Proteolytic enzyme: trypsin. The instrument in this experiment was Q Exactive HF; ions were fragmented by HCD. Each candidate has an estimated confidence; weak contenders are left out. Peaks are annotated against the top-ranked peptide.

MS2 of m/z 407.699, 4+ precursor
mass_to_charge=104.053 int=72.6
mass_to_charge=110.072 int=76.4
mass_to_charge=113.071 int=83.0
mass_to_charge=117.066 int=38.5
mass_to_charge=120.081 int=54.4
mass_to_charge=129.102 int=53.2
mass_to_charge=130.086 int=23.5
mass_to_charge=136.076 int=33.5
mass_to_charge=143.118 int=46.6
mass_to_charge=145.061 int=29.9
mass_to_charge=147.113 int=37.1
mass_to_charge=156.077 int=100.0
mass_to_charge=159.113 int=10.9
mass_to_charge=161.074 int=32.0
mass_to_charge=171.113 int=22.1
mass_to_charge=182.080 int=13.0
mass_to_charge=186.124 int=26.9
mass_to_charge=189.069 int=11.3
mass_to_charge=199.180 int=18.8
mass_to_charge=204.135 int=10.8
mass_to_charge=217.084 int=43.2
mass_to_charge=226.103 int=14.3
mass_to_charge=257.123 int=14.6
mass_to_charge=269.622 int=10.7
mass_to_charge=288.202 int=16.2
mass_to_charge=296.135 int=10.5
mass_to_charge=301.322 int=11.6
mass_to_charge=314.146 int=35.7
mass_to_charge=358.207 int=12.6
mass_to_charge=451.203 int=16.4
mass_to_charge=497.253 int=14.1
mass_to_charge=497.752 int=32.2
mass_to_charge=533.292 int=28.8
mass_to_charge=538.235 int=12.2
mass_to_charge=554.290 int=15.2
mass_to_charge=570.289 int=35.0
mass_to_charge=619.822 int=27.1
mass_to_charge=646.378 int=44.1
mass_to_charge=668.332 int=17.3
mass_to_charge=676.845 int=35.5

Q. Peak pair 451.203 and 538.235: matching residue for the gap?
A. gap=87.032; residue=serine (S); residue mass=87.032

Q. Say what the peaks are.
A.
imm(M): 104.053
imm(H): 110.072
a2: 117.066
imm(F): 120.081
int VA-28: 143.118
b2: 145.061
y1: 156.077
int GM-28: 161.074
int VA: 171.113
int GM: 189.069
y4(2+): 226.103
y2: 257.123
y5(2+): 269.622
y3-18: 296.135
y3: 314.146
y4: 451.203
y5: 538.235
y10(2+): 570.289
y11(2+): 619.822
y12-17(2+): 668.332
y12(2+): 676.845

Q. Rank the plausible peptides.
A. SGMNVARLNFSHGTH
Conf.: firm

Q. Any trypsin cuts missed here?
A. It contains 1, located after R7.

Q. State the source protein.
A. Pyruvate kinase PKM (Pkm, P52480), residues 67 to 81.

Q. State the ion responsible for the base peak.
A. Peak m/z 156.077 -> y1: the last residue (H), charge 1+.

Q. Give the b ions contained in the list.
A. b2.